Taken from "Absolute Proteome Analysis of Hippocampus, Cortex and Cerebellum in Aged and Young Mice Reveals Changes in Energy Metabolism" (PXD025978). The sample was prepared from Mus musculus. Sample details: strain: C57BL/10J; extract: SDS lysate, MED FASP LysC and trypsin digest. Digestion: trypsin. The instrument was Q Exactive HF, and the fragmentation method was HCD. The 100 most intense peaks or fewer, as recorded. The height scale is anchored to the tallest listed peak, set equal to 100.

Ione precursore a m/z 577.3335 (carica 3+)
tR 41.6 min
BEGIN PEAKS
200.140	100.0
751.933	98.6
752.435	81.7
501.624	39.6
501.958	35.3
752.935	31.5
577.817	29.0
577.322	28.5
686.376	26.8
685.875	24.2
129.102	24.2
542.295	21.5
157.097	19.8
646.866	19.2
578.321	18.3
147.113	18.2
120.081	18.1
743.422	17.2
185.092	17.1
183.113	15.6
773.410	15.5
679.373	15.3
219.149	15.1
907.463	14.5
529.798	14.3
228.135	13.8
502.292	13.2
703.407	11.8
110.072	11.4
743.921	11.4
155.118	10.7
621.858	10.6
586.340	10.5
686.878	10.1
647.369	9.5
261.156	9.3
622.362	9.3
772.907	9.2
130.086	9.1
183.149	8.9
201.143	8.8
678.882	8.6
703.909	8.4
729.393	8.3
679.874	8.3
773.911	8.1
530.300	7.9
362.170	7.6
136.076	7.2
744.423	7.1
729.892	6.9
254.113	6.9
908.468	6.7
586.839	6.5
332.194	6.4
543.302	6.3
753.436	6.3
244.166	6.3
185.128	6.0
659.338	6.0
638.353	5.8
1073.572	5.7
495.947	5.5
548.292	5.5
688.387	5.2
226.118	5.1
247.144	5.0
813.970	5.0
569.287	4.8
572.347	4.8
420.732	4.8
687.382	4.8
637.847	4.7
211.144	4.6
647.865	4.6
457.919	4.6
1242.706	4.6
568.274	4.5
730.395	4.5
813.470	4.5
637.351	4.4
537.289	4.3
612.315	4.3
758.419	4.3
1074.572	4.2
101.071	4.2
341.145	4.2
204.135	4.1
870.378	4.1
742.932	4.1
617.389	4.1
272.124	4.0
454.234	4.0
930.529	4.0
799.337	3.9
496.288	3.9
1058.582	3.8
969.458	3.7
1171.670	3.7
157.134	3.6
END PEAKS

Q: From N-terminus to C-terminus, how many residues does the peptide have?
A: It contains 15 residues.

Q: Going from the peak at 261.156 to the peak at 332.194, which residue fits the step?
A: For a gap of 71.038, the match is alanine (A), with residue mass 71.037.

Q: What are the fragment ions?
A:
101.071 → Q immonium
110.072 → H immonium
129.102 → y1-H2O
130.086 → y1-NH3
147.113 → y1
200.140 → a2
201.143 → a2 13C
228.135 → b2
261.156 → y2
332.194 → y3
501.624 → y13(3+)
501.958 → y13(3+) 13C
502.292 → y13(3+) 13C2
617.389 → int PILRH
638.353 → y11-NH3(2+)
646.866 → y11(2+)
647.369 → y11(2+) 13C
647.865 → y11(2+) 13C2
703.407 → y12(2+)
703.909 → y12(2+) 13C
743.422 → y13-NH3(2+)
743.921 → y13-NH3(2+) 13C
744.423 → y13-NH3(2+) 13C2
751.933 → y13(2+)
752.435 → y13(2+) 13C
752.935 → y13(2+) 13C2
753.436 → y13(2+) 13C3
758.419 → y7

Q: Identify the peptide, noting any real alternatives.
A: NLPILRHQGQQLANK
Match probability: 99%
Likely interfering peptide: FVDLHPGGPSK [z=2] - b2 247.144, b3 362.170, y6 542.295, b5 612.315, y9 907.463